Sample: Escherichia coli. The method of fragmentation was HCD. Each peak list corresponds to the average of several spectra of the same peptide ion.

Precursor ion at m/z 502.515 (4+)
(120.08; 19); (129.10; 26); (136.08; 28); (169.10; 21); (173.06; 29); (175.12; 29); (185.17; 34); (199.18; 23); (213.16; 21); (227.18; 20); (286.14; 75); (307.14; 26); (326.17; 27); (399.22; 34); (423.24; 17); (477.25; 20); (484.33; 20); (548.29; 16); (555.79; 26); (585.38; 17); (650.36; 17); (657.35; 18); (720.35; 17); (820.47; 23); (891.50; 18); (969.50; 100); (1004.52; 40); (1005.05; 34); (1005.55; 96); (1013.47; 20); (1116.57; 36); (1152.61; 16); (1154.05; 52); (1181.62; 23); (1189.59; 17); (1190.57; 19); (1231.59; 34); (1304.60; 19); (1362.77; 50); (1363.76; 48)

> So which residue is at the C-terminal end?
Arginine [R].

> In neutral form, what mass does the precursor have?
2006.031 Da, obtained as 4 × (m/z − 1.00728).

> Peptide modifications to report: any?
Yes, this peptide has carbamidomethylation on C5.

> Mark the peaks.
1005.55 y10, 1362.77 y13, 1363.76 y13+i, 1116.57 b9, 175.12 y1, 820.47 y8, 199.18 a2, 227.18 b2, 120.08 immonium F, 891.50 y9, 650.36 y6, 423.24 y3, 1152.61 y11

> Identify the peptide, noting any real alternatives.
1. LLEEC[Carbamidomethyl]PLFNAGIGAVFTR	99%

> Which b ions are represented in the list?
b2 and b9.

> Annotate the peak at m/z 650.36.
That peak, m/z 650.36, is y6: the last 6 residues (GAVFTR), charge 1+.

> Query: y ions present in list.
y1, y3, y6, y8, y9, y10, y11 and y13.

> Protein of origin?
Isoaspartyl peptidase (iaaA, P37595), residues 59 to 76.